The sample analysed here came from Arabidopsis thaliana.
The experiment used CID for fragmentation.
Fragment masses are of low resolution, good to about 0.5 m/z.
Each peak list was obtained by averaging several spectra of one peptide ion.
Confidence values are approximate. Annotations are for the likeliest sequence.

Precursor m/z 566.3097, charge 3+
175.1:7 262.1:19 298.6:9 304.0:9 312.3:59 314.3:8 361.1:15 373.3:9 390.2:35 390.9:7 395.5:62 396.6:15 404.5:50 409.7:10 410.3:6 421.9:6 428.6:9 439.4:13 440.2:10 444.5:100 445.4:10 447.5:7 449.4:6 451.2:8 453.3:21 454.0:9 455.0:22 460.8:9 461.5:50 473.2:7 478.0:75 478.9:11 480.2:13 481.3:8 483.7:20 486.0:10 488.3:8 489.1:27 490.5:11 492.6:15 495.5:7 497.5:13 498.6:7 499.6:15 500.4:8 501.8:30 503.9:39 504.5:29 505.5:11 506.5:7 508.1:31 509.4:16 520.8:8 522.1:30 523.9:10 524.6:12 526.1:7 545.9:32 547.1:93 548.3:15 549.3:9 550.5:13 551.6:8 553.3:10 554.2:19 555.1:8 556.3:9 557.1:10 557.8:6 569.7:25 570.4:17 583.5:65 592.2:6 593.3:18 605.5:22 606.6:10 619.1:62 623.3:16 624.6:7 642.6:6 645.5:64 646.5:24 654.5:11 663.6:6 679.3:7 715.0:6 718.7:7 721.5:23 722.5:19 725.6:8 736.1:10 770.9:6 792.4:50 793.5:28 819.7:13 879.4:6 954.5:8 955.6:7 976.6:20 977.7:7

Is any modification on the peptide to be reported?
Yes, list dimethylation on the N-terminus, dimethylation on K2, phosphorylation on S4 and dimethylation on K14.

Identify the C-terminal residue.
It is lysine (K).

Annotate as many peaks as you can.
mz,ion
478.0,b8-98^2
583.5,b9^2
645.5,y6
619.1,b10^2
312.3,b5-98^2
792.4,y7
404.5,b7-98^2
461.5,y4
390.2,y3
545.9,y10^2
793.5,y7 isotope
489.1,y9^2
646.5,y6 isotope
721.5,b5
605.5,b11-98^2
453.3,b7^2
976.6,y9
262.1,y2
509.4,b4-98
654.5,b11^2
373.3,y3-17
954.5,b8-98
977.7,y9 isotope
175.1,y1
718.7,b12^2
879.4,y8

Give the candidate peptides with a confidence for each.
[Dimethyl]-RK[Dimethyl]VS[Phospho]NPSFIAAQSK[Dimethyl] (99%)

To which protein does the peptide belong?
Protein IQ-DOMAIN 32 (IQD32, Q9FXI5), residues 456 to 469.

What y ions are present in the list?
y1, y2, y3, y4, y6, y7, y8, y9 and y10.

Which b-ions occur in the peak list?
b5, b7, b9, b10, b11 and b12.